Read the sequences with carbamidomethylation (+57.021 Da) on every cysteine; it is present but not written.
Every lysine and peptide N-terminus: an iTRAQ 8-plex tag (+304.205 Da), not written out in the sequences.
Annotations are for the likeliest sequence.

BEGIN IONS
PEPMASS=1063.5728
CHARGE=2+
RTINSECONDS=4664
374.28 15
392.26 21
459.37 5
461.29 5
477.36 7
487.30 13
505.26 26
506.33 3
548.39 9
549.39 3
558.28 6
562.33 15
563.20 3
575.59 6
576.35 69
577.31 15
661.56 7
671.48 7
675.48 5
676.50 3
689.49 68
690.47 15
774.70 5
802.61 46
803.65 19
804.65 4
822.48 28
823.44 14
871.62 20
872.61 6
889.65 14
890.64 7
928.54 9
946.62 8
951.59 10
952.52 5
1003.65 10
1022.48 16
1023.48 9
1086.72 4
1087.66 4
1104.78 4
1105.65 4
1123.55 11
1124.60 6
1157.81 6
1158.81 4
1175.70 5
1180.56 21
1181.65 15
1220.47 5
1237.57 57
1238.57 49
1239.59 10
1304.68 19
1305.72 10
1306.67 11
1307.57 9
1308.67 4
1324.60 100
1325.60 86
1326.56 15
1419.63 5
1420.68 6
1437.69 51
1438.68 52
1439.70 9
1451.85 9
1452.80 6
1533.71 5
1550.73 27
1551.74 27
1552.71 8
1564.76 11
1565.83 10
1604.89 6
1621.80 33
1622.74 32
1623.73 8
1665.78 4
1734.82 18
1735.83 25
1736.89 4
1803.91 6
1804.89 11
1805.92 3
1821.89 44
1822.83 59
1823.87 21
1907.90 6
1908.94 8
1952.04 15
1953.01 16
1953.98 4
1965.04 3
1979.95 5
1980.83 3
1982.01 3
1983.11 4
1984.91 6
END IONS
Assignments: 461.29 (y(4)), 562.33 (y(5) +T), 675.48 (y(6) +I), 822.48 (y(7) +F), 951.59 (y(8) +E), 1022.48 (y(9) +A), 1123.55 (y(10) +T), 1180.56 (y(11) +G), 1237.57 (y(12) +G), 1324.60 (y(13) +S), 1437.69 (y(14) +L), 1550.73 (y(15) +L), 1621.80 (y(16) +A), 1734.82 (y(17) +L), 392.26 (b(1) +S), 505.26 (b(2) +L), 576.35 (b(3) +A), 689.49 (b(4) +L), 802.61 (b(5) +L), 889.65 (b(6) +S), 946.62 (b(7) +G), 1003.65 (b(8) +G), 1104.78 (b(9) +T), 1175.70 (b(10) +A), 1304.68 (b(11) +E), 1451.85 (b(12) +F), 1564.76 (b(13) +I), 1665.78 (b(14) +T), 1952.04 (b(17) +GND), 1105.65 (y(10)-H2O), 1220.47 (y(12)-NH3), 1306.67 (y(13)-H2O), 1419.63 (y(14)-H2O), 1420.68 (y(14)-NH3), 1533.71 (y(15)-NH3), 487.30 (b(2)-H2O), 558.28 (b(3)-H2O), 671.48 (b(4)-H2O), 871.62 (b(6)-H2O), 928.54 (b(7)-H2O), 1086.72 (b(9)-H2O), 1087.66 (b(9)-NH3), 1157.81 (b(10)-H2O), 477.36 (a(2)), 548.39 (a(3)), 661.56 (a(4)), 506.33 (b(2)+i), 563.20 (y(5)+i), 577.31 (b(3)+i), 690.47 (b(4)+i), 803.65 (b(5)+i), 823.44 (y(7)+i), 872.61 (b(6)-H2O+i), 890.64 (b(6)+i), 952.52 (y(8)+i), 1023.48 (y(9)+i), 1124.60 (y(10)+i), 1158.81 (b(10)-H2O+i), 1181.65 (y(11)+i), 1238.57 (y(12)+i), 1305.72 (b(11)+i), 1325.60 (y(13)+i), 1438.68 (y(14)+i), 1452.80 (b(12)+i), 1551.74 (y(15)+i), 1565.83 (b(13)+i), 1622.74 (y(16)+i), 1953.01 (b(17)+i)
Interpretation: SLALLSGGTAEFITGNDR [very strong, 99%]
Formula: C85[13C]7H152N25[15N]O31
Theoretical neutral mass: 2125.1322 Da
Precursor mass error: -0.5 ppm
Intensity explained: 79%
Cleavages seen: 15 of 17
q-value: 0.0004
Neutral mass: 2125.131 Da

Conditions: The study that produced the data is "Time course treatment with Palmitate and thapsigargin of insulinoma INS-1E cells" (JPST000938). This sample is of Rattus rattus origin. The sample: material: INS-1E insulinoma cells; strain: INS-1E. Protease: trypsin. Peptides were fragmented with CID and the spectra were recorded on LTQ Orbitrap Velos. Expect fragment mass errors of up to 0.5 m/z.